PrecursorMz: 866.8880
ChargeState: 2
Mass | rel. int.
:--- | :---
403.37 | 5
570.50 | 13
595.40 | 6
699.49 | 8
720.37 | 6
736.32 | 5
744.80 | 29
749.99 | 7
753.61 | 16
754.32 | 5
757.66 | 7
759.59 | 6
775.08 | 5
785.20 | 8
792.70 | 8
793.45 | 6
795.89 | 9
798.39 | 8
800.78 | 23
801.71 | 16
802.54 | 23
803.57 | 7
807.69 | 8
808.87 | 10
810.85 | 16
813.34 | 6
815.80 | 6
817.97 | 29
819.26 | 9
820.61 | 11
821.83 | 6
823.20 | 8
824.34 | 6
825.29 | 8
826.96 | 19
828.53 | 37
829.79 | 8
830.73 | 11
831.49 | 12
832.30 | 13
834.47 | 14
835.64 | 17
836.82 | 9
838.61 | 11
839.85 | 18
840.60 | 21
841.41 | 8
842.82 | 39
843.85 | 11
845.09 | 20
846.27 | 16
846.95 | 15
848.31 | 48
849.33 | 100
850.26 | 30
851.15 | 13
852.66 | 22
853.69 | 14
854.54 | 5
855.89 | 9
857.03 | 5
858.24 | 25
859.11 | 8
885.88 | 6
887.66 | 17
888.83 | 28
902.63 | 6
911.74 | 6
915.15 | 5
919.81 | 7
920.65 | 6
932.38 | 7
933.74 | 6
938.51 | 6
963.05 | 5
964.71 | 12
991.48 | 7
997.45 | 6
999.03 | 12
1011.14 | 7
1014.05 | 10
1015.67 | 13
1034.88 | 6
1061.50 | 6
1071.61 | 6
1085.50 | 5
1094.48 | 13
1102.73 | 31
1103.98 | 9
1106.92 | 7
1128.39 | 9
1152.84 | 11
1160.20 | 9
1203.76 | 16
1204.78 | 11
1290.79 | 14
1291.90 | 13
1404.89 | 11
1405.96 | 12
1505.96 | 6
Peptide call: LNTNSTSQSTEYEMK, near certain, 99%
Chemical formula: C70H113N19O30S | Theoretical neutral mass: 1731.7621 Da | Bond coverage: 10 of 14 | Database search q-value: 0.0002 | Protein match: Uncharacterized protein (SELMODRAFT_445441, D8SIP7) | Taxon: Selaginella moellendorffii | Precursor neutral mass: 1731.761 Da | Order taken from the database: L1-N2, Y12-K15
Identified fragments:
  828.53 b(8)-H2O
  1102.73 y(9)
  858.24 precursor-H2O^2
  800.78 y(6)
  887.66 y(7)
  753.61 y(13)^2
  1203.76 y(10)
  1290.79 y(11)
  1015.67 y(8)
  570.50 y(4)
  1291.90 y(11) isotope
  1405.96 y(12) isotope
  1404.89 y(12)
  1204.78 y(10) isotope
  699.49 y(5)
  1505.96 y(13)
  933.74 b(9)
  1034.88 b(10)

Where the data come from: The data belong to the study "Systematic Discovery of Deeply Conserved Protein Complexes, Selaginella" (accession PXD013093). In terms of species, the sample is from Selaginella moellendorffii. Sample details: run type: fraction series; material: green tissue; extract: native protein extract, size exclusion chromatography; fraction: SEC fraction 23. The proteins had been digested by trypsin. The spectra were recorded on Orbitrap Fusion Lumos. Expect fragment mass errors of up to 0.5 m/z.